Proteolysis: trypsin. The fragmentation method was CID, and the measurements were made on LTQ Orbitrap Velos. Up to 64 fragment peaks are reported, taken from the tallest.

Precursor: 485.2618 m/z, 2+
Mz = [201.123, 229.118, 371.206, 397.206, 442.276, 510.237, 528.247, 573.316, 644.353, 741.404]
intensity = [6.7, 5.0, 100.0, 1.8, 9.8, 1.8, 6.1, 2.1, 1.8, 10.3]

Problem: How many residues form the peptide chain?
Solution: 9 residues in total.

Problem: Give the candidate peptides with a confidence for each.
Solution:
1) DLPAMPGLR (99%)

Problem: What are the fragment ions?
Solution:
442.276  y4
573.316  y5
644.353  y6
741.404  y7
371.206  y7++
229.118  b2
397.206  b4
528.247  b5
510.237  b5-H2O
201.123  a2

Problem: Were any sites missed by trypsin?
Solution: The peptide contains none.

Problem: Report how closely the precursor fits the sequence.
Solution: The theoretical value, m/z 485.2629, yields a relative error of -2.4 ppm.